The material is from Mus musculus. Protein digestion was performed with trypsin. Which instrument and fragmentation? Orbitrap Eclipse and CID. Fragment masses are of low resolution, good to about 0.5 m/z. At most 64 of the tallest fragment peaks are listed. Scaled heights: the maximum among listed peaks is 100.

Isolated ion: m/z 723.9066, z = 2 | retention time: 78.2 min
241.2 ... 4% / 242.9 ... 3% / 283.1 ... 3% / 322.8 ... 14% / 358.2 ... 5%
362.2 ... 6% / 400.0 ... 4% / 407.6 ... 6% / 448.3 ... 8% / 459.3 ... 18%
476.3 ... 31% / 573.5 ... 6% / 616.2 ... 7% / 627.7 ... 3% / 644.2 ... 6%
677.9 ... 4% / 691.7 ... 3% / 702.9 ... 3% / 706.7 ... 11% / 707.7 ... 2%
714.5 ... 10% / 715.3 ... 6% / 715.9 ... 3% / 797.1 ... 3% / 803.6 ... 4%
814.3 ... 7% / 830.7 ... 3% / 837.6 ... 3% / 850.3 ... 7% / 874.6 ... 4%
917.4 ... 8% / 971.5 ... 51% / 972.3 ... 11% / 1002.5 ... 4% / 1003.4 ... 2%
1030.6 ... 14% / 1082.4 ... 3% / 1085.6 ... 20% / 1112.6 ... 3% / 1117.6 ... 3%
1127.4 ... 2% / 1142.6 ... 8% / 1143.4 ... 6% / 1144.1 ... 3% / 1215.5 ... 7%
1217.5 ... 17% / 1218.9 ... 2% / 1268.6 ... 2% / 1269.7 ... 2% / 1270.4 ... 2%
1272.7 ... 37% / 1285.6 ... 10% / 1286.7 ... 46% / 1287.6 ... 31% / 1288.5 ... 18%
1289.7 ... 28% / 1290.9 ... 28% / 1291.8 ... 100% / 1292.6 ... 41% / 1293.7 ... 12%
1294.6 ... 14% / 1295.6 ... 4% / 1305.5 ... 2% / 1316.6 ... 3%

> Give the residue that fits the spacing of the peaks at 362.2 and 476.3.
Here the gap is 114.1, a match for asparagine (N) with its residue mass of 114.0.

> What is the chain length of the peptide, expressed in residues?
It has 11 residues.

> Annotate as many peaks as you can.
mz,ion
971.5,y9
1085.6,y10
362.2,b1
476.3,b2
917.4,b7
1030.6,b8
1272.7,b10
459.3,b2-NH3
448.3,a2
972.3,y9 iso1

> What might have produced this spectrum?
1. [TMTpro]-GNPAAVCLLER: confident

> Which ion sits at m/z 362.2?
The signal at m/z 362.2 corresponds to b1, namely the first residue (G), charge 1+.